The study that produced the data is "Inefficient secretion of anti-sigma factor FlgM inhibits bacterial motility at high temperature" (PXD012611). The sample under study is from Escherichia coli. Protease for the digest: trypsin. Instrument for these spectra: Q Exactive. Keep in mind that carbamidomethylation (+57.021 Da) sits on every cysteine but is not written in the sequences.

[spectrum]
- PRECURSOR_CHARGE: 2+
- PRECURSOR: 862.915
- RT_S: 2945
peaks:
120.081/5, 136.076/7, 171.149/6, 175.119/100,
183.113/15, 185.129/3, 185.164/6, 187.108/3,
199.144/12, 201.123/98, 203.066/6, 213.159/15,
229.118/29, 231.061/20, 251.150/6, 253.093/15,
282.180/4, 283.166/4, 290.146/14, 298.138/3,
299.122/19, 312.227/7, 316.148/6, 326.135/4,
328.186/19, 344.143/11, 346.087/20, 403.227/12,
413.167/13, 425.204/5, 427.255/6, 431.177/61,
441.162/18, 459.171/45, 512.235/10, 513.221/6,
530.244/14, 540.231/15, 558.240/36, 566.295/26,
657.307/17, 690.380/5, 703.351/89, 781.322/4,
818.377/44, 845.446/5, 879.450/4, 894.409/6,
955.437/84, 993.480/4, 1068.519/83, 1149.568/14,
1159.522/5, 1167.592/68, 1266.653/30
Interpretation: DDN[+0.9840]LVVLHDHYLDR
Probability: 99%
Lower-ranked matches: none
Chemical formula: C75H113N21O26
Observed mass: 1723.815 Da
Order taken from the database: none
Annotated peaks:
ion	m/z
y1	175.119
y2	290.146
y3	403.227
y4	566.295
y5	703.351
y6	818.377
y7	955.437
y8	1068.519
y9	1167.592
y10	1266.653
y11++	690.380
b2	231.061
b3	346.087
b4	459.171
b5	558.240
b6	657.307
b10	1159.522
y9-H2O	1149.568
b4-H2O	441.162
b5-H2O	540.231
a2	203.066
a4	431.177
a5	530.244
internal VV-CO	171.149
internal LV-CO	185.164
internal VV	199.144
internal N[+0.9840]L-CO	201.123
internal LV	213.159
internal N[+0.9840]L	229.118
internal LH	251.150
internal HD	253.093
internal LVV	312.227
internal N[+0.9840]LV	328.186
internal DN[+0.9840]L	344.143
internal N[+0.9840]LVV	427.255
imm(Y)	136.076